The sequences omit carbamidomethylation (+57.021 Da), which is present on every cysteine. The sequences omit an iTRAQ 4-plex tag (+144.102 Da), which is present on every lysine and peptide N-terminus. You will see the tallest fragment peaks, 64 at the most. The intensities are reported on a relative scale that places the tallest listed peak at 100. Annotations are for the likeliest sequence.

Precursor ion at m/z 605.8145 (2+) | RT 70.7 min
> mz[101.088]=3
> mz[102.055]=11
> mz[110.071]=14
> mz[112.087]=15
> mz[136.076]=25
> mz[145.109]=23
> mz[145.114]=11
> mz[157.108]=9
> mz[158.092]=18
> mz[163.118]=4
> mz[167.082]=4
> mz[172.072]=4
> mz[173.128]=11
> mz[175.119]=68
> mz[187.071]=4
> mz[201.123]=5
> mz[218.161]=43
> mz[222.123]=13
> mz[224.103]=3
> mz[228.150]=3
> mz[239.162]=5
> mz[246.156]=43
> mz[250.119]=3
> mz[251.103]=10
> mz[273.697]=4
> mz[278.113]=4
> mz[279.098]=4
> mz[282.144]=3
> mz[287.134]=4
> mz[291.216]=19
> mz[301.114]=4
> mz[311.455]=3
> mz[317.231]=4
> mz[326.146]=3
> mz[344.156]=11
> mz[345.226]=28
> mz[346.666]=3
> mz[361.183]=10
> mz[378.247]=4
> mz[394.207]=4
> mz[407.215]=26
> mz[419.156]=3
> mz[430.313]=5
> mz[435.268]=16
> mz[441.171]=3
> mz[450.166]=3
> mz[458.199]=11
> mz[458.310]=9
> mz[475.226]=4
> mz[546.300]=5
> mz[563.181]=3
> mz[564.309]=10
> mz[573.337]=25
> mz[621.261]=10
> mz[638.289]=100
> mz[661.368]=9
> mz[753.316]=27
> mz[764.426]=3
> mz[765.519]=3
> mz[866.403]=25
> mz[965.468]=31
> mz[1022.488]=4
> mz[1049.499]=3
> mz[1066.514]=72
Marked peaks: {"175.12": "y1 +R", "361.18": "y3 +GE", "475.23": "y4 +N", "638.29": "y5 +Y", "753.32": "y6 +D", "866.40": "y7 +I", "965.47": "y8 +V", "246.16": "b1 +T", "345.23": "b2 +V", "458.31": "b3 +I", "573.34": "b4 +D", "157.11": "y1-H2O", "158.09": "y1-NH3", "287.13": "y2-NH3", "344.16": "y3-NH3", "458.20": "y4-NH3", "621.26": "y5-NH3", "218.16": "a1", "317.23": "a2", "430.31": "a3", "172.07": "int. NG", "187.07": "int. GE", "250.12": "int. YN-CO", "251.10": "int. DY-CO", "278.11": "int. YN", "279.10": "int. DY", "301.11": "int. NGE", "102.06": "imm E", "112.09": "imm R-NH3", "136.08": "imm Y", "145.11": "intact tag"}
Proposed peptide: TVIDYNGER
Chance of being right: 0.99
Close rivals: n/a
Formula: C49[13C]3H83N14[15N]O18
Theoretical neutral mass: 1209.6112 Da
Intensity explained: 68%
Bond coverage: 7 of 8
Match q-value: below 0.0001
Protein: Protein disulfide-isomerase (P4hb, P09103)
Position in protein: 455-463
Observed mass: 1209.614 Da
Order not shown by the fragments: G7-E8

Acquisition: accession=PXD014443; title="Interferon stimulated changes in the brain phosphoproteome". The biological source of the sample is Mus musculus. Sample conditions: material: primary astrocytes; extract: singly phosphorylated peptides; fraction: 2. The digesting enzyme was trypsin. The experiment used Q Exactive as its mass spectrometer.